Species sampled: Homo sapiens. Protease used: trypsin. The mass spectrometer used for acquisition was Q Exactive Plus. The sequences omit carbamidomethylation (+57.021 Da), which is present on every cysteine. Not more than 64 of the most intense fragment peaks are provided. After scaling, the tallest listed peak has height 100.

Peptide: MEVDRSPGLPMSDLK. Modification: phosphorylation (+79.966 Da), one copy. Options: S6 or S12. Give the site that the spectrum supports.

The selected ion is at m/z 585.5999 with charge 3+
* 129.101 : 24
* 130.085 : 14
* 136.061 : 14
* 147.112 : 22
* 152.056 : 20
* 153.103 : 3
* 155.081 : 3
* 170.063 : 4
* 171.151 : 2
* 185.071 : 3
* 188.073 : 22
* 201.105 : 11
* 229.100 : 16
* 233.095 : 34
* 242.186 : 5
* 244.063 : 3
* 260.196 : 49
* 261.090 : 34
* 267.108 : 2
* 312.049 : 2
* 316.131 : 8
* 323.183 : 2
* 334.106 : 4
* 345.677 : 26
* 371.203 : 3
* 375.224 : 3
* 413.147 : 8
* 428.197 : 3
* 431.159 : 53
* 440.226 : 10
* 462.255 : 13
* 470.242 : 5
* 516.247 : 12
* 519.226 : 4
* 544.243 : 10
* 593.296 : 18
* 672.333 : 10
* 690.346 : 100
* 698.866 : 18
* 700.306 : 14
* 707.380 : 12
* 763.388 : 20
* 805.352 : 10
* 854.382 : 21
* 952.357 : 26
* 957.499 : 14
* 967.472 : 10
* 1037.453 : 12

Judged by y6^2 at 345.677, y6 at 690.346 and b8 at 952.357, the fit is to S6 and not to S12. Result: site S6, MEVDRS[Phospho]PGLPMSDLK.

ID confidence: near certain, 99%
Peak identities: [(147.112, "y1"), (260.196, "y2"), (375.224, "y3"), (462.255, "y4"), (593.296, "y5"), (690.346, "y6"), (345.677, "y6^2"), (957.499, "y9"), (261.090, "b2"), (952.357, "b8"), (129.101, "y1-18"), (130.085, "y1-17"), (242.186, "y2-18"), (672.333, "y6-18"), (698.866, "y13-98^2"), (763.388, "y14-98^2"), (700.306, "b6-98"), (854.382, "b8-98"), (967.472, "b9-98"), (233.095, "a2"), (155.081, "PG internal"), (201.105, "PM-28 internal"), (229.100, "PM internal"), (316.131, "PMS internal"), (334.106, "MSD internal"), (371.203, "VDR internal"), (431.159, "PMSD internal"), (544.243, "PMSDL internal")]